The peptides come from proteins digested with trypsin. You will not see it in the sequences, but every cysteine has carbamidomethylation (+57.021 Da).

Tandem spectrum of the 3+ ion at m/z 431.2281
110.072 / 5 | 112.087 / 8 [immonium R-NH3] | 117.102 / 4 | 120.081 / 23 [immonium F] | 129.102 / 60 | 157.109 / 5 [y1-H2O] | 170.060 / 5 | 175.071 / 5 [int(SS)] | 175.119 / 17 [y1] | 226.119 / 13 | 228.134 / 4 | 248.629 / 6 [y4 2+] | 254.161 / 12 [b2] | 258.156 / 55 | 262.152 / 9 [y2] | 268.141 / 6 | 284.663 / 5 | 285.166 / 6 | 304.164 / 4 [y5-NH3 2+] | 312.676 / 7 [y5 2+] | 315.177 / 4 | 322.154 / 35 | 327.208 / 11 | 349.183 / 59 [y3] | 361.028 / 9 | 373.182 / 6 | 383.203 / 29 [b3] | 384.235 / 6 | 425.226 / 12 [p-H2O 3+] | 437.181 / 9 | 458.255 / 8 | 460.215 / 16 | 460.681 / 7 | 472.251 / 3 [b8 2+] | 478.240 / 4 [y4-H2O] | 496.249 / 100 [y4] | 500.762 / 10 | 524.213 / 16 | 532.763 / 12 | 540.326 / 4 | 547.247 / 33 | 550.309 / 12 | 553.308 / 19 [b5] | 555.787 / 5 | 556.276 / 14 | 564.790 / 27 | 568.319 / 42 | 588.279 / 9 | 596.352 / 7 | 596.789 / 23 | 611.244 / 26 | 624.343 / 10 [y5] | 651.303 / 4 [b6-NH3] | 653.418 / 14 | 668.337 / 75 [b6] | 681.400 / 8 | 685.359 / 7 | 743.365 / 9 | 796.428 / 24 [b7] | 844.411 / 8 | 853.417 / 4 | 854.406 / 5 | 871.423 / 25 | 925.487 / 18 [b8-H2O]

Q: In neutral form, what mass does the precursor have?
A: Taking the proton mass 1.00728 off the m/z and then multiplying by 3 gives 1290.662 Da.

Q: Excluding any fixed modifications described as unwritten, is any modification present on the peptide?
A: No.

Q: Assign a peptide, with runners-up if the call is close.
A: RPELGDKFSSR, good, 90%